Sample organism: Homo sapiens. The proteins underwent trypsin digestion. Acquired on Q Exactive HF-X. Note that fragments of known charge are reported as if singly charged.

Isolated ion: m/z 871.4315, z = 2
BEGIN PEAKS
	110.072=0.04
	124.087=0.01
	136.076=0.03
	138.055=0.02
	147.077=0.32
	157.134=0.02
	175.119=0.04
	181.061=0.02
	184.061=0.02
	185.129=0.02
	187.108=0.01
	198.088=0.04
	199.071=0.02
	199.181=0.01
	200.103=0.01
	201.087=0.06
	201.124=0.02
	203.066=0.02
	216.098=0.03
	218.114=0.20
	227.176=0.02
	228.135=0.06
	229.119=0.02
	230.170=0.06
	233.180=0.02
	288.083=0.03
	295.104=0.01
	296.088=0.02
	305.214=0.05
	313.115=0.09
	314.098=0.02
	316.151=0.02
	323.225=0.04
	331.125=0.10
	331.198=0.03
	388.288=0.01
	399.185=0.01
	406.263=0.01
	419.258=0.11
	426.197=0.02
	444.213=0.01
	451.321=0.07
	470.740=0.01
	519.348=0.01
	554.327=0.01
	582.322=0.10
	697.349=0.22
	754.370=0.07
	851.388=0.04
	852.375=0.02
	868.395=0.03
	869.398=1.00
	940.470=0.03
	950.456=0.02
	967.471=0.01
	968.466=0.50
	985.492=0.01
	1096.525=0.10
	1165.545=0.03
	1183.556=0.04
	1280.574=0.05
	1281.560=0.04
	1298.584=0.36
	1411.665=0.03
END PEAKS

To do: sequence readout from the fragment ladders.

For precursor m/z 871.4315 and charge 2+: neutral mass 1740.848 Da.

With water plus a proton (19.018) as the starting point, the y ladder from the C-terminus reads:
y1 147.077: +128.059 = Q
y2 218.114: +71.037 = A
y3 331.198: +113.084 = L/I
Spacing between the final y ion and MH+: 1410.66 = an unread stretch

From the N-terminus, the b series, with one proton (1.007) as its origin:
b1 419.258: +418.251 = N with the terminal +304.21
b2 582.322: +163.064 = Y
b3 697.349: +115.027 = D
b4 754.370: +57.021 = G
b5 869.398: +115.028 = D
b6 968.466: +99.068 = V
b7 1096.525: +128.059 = Q
b8 1183.556: +87.031 = S
b9 1298.584: +115.028 = D
b10 1411.665: +113.081 = L/I
The gap from the last b ion to the whole peptide (MH+, less water) is 312.18, which corresponds to an unread stretch

Peptide matched to the spectrum: (tmtpro)-NYDGDVQSDILAQ, computed mass 1740.849 Da. These steps cannot tell L from I.

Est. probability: 99%
Identified fragments:
b5: 869.398
b6: 968.466
b9: 1298.584
y1: 147.077
b3: 697.349
y2: 218.114
b1: 419.258
QSD internal: 331.125
b2: 582.322
b7: 1096.525
QSD-H2O internal: 313.115
b4: 754.370
VQ internal: 228.135
y2-NH3: 201.087
tag ion: 305.214
b9-H2O: 1280.574
b8: 1183.556
QS-H2O internal: 198.088
b5-H2O: 851.388
b9-NH3: 1281.560
QS internal: 216.098
a6: 940.470
immonium Y: 136.076
b10: 1411.665
b8-H2O: 1165.545
DGD internal: 288.083
y3: 331.198
SDI internal: 316.151
IL internal: 227.176
LA internal: 185.129
DI-CO internal: 201.124
LA-CO internal: 157.134
b6-H2O: 950.456
SD internal: 203.066
b5-NH3: 852.375
DI internal: 229.119
IL-CO internal: 199.181
a2: 554.327
QSDI internal: 444.213
y2-H2O: 200.103